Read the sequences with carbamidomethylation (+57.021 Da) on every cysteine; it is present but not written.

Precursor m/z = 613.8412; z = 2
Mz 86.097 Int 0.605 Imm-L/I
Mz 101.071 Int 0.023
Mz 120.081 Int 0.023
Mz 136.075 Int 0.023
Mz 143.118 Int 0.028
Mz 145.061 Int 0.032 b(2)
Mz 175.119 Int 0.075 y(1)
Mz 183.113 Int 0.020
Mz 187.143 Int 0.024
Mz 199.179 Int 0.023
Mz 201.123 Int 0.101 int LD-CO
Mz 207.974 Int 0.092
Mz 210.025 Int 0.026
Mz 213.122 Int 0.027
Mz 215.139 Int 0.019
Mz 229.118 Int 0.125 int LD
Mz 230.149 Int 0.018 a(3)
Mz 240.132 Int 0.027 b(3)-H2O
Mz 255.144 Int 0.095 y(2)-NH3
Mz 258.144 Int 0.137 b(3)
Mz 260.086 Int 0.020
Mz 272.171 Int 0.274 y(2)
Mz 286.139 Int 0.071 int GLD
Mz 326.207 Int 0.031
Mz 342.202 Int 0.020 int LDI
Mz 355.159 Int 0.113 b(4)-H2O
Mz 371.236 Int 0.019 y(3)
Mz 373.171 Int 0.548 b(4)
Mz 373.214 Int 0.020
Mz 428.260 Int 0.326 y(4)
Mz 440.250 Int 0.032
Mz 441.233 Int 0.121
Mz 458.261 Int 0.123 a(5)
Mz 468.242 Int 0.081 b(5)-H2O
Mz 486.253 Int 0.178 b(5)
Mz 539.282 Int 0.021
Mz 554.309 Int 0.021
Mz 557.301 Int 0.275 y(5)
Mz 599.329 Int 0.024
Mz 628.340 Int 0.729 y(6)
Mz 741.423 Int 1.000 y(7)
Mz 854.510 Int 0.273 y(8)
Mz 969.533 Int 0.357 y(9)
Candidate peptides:
* SGLDILAEGVPR - firm
Modified residues: none
Matched intensity: 90%
Cleavages seen: 10 of 11
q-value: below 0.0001
Protein: ACT domain-containing protein (RAM_08490, A0A9R0NT42)
Observed mass: 1225.668 Da

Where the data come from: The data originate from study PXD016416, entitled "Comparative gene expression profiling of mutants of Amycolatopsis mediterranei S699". The sample was obtained from Amycolatopsis mediterranei S699. The sample: material: cells. Digestion enzyme: trypsin. Measured on Q Exactive.